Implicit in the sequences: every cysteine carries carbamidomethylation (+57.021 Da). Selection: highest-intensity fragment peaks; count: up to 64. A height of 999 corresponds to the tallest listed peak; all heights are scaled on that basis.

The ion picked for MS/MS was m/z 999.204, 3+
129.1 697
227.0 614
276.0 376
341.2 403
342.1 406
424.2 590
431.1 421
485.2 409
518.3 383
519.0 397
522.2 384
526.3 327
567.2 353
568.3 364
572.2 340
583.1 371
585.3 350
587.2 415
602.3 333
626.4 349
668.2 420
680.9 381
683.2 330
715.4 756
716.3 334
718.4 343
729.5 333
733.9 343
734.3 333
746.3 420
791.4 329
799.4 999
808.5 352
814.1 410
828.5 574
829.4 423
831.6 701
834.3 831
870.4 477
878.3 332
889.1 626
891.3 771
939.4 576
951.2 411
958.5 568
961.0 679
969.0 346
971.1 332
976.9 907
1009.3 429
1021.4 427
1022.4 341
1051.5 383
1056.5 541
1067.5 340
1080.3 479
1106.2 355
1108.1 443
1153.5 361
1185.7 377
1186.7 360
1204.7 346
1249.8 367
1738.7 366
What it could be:
- SKPEIAAHLQEYLTTQEVELPETLKK | highly likely
Molecular formula: C134H219N33O44
Monoisotopic mass: 2994.5914 Da
Bond coverage: 9 of 25
From protein: L-glutamate gamma-semialdehyde dehydrogenase (Tery_3446, Q10YY5)
Residues: 72-97
Taxon: Trichodesmium erythraeum
Precursor neutral mass: 2994.590 Da
Residues whose order the peaks leave open: S1-A6, A7-H8, L9-Q10, Y12-T14, T15-E17, V18-E19, P21-T23, L24-K26
Fragment assignments: 834.3 b8, 715.4 y6, 129.1 y1-H2O, 961.0 y16++, 828.5 y7, 1056.5 y9, 870.4 b23+++, 1185.7 y10 or y20++, 626.4 b6, 1204.7 b11, 716.3 y6 isotope, 791.4 b14++

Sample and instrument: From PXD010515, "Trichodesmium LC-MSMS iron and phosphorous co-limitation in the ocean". The sample originates from Trichodesmium erythraeum IMS101. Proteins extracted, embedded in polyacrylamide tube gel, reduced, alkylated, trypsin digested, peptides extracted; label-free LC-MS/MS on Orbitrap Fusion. Sample conditions: strain: IMS101. Digestion was done with trypsin. Instrument = Orbitrap Fusion. Low-resolution MS/MS; allow 0.5 m/z on fragment masses.